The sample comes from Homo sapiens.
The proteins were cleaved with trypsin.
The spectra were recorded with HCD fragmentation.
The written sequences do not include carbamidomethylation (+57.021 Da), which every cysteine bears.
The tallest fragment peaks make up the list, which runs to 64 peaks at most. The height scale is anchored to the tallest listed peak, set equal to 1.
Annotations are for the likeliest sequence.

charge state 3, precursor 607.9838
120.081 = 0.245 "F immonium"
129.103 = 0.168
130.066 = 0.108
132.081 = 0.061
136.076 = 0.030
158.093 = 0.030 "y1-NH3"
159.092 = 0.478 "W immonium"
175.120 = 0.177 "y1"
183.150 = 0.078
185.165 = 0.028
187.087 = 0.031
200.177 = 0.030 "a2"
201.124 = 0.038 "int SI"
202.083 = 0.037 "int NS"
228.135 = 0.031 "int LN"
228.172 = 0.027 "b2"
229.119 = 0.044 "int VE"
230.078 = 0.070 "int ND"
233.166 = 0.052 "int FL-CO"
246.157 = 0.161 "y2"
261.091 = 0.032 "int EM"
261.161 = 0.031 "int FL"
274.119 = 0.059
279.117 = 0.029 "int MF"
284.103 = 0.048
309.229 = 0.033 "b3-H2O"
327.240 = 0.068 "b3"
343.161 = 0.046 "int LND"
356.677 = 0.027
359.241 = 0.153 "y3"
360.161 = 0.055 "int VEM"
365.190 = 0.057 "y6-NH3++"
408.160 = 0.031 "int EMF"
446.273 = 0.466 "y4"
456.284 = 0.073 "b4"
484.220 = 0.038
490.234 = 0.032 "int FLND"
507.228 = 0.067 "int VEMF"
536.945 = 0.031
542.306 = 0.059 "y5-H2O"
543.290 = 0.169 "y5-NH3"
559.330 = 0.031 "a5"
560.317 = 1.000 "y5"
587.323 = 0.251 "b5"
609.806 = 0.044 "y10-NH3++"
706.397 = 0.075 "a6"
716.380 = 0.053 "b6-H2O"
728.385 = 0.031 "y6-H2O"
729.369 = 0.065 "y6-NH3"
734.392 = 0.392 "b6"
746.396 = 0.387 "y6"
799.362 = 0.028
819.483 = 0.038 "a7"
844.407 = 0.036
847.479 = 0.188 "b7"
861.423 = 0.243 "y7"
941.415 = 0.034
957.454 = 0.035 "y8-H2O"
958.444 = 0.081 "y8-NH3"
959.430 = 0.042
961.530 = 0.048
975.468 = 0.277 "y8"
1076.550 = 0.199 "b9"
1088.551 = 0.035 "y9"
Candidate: KVVEMFLNDWNSIAR [secure]
Molecular formula: C82H128N22O23S; Precursor mass error: +2.9 ppm; Intensity explained: 87%; Bonds covered: 13 of 14; Protein: Mediator of RNA polymerase II transcription subunit 14 (MED14, O60244); Neutral mass: 1820.930 Da